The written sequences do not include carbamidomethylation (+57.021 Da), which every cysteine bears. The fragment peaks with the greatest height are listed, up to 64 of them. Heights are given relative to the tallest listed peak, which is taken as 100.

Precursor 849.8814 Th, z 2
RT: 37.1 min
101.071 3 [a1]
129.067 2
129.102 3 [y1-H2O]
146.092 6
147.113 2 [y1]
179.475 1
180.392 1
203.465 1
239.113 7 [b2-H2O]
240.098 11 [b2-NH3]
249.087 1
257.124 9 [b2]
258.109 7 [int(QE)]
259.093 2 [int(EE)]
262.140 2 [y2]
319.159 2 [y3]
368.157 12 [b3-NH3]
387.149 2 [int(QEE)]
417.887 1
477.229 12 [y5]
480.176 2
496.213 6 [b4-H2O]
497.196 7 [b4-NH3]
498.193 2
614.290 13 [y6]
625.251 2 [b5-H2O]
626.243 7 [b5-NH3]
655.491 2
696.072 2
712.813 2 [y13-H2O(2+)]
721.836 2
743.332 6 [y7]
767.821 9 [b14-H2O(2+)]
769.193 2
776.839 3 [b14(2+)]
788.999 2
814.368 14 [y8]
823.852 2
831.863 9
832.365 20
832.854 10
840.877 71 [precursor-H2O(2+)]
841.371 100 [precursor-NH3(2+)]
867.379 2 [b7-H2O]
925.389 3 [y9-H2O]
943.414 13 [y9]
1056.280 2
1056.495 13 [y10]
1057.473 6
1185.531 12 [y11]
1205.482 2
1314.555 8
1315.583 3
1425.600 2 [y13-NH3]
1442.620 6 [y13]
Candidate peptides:
1. QQQEELEAEHGTGDK | secure
PTMs: none
Molecular formula: C68H107N21O30
Monoisotopic mass: 1697.7493 Da
Stretches of unproven order: Q3-E4, G11-T12

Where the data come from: This one is from Homo sapiens. Experimental condition: material: colorectal tissue, microdissected cells (FFPE); clinical group: cancer. Enzyme: trypsin. The experiment used HCD for fragmentation.